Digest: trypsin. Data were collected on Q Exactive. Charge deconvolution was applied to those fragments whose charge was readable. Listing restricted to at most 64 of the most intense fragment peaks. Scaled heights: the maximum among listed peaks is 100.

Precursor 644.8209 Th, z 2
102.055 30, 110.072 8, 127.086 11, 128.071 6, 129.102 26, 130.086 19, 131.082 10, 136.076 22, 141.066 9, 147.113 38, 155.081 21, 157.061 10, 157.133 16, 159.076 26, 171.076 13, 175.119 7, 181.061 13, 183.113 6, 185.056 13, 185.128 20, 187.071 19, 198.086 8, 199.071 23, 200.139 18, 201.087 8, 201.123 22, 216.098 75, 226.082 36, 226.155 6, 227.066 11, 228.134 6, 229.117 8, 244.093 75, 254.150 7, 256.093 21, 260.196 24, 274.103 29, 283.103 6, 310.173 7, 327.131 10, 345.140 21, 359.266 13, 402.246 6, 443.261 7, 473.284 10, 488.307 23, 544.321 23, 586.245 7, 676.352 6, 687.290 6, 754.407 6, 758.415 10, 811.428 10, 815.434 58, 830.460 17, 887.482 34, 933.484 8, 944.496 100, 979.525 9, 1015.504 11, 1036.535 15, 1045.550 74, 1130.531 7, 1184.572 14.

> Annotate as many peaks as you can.
102.055 -> immonium E | 129.102 -> y1-H2O | 130.086 -> y1-NH3 | 131.082 -> internal-TG-CO | 141.066 -> internal-TG-H2O | 147.113 -> y1 | 159.076 -> internal-TG | 187.071 -> internal-GE | 201.123 -> internal-VE-CO | 216.098 -> a2 | 226.082 -> b2-H2O | 227.066 -> b2-NH3 | 229.117 -> internal-VE | 244.093 -> b2 | 260.196 -> y2 | 327.131 -> b3-H2O | 345.140 -> b3 | 359.266 -> y3 | 488.307 -> y4 | 830.460 -> y8 | 887.482 -> y9 | 944.496 -> y10 | 1045.550 -> y11

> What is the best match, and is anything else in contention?
NETGGGEGVEVLK
Confidence: 0.99

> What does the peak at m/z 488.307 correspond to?
The peak at m/z 488.307 is y4: the last 4 residues (EVLK), charge 1+.

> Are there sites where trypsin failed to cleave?
Count: 0.

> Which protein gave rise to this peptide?
Phosphatidylinositol transfer protein alpha isoform (pitpnab, A0A8M1RHH5), residues 31 to 43.

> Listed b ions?
b2 and b3.